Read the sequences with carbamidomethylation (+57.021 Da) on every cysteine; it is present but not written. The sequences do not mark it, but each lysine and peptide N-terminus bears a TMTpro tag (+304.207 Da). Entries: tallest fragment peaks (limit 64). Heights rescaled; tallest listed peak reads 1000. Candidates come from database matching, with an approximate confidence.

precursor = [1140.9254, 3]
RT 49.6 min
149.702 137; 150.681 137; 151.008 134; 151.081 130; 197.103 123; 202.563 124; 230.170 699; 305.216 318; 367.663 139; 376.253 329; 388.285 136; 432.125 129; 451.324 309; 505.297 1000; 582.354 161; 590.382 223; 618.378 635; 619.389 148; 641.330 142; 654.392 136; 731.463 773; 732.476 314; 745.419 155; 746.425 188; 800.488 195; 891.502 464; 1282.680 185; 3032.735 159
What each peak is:
whole tag 305.216
b(1) 376.253
y(1) 451.324
b(2) 505.297
y(2) 582.354
a(3) 590.382
b(3) 618.378
b(4) 731.463
y(3) 745.419
b(5) 891.502
Best hit: AEILCMGNSFGVSPTMDKEYMK
Posterior probability: 0.90
Modified residues: only the fixed ones
Formula: C131[13C]21H245N29[15N]6O44S4
Calculated mass: 3419.7419 Da
Mass error: +3.6 ppm
Backbone bonds with an ion: 8 of 21
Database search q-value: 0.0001
Source protein: Rap guanine nucleotide exchange factor 2 (Rapgef2, Q8CHG7)
Species: Mus musculus
Precursor neutral mass: 3419.754 Da

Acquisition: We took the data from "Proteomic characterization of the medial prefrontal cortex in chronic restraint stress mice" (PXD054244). The sample was obtained from Mus musculus. The sample: material: medial prefrontal cortex. The digestion used trypsin. The spectra were recorded on Orbitrap Fusion Lumos.